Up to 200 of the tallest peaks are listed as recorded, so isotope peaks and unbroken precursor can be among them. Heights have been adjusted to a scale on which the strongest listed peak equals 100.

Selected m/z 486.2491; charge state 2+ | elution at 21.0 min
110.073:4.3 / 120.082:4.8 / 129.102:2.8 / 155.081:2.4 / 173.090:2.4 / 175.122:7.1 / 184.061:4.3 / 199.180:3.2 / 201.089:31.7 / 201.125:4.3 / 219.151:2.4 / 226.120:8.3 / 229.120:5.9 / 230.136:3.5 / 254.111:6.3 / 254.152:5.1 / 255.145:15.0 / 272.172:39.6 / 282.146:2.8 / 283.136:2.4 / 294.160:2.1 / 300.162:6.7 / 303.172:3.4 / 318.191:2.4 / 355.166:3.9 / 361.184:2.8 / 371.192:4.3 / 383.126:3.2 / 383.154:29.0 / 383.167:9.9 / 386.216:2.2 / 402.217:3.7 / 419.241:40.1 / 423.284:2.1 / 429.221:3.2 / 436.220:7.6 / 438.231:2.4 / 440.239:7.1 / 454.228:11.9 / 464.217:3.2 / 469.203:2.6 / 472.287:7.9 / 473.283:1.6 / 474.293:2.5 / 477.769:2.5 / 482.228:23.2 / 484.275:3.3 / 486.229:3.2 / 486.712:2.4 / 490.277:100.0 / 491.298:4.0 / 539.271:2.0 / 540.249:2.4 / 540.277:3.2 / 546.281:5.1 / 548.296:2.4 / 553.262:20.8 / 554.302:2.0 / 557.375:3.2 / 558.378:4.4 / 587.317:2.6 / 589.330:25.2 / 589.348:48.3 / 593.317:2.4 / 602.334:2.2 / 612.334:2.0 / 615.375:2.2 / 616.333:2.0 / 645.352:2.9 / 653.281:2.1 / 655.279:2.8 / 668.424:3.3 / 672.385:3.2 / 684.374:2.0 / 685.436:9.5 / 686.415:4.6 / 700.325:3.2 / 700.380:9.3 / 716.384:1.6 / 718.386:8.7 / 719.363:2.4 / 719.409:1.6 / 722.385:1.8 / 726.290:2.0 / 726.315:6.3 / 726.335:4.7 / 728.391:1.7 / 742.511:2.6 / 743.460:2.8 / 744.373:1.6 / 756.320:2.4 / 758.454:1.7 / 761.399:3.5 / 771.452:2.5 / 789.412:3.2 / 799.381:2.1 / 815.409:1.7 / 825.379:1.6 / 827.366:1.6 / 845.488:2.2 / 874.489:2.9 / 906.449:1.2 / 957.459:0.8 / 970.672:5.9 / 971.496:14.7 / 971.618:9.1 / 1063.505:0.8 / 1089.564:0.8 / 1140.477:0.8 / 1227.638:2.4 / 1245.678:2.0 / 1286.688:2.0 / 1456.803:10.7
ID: [Gln->pyro-Glu]-QAAEVAFPR (prob. 0.99)
PTMs: cyclisation to pyroglutamate on the N-terminus
Calculated monoisotopic mass: 970.4872 Da
Precursor error: -3.7 ppm
Matched intensity: 56%
Backbone bonds with an ion: 7 of 8
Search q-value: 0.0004
Observed mass: 970.484 Da
Residues the ladder does not order: Q1-A2
Peaks accounted for: 175.122: y1, 272.172: y2, 419.241: y3, 490.277: y4, 589.348: y5, 718.386: y6, 789.412: y7, 254.111: b3, 383.154: b4, 482.228: b5, 553.262: b6, 700.325: b7, 255.145: y2-NH3, 402.217: y3-NH3, 700.380: y6-H2O, 386.216: y7-H2O²⁺, 464.217: b5-H2O, 155.081: a2, 226.120: a3, 454.228: a5, 971.496: precursor, 201.125: int(EV-CO), 229.120: int(EV), 371.192: int(AAEV), 120.082: immonium F

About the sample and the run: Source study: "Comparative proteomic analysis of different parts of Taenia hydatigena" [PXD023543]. Source organism: Taenia hydatigena. The peptides come from proteins digested with trypsin. Instrument of acquisition: TripleTOF 5600.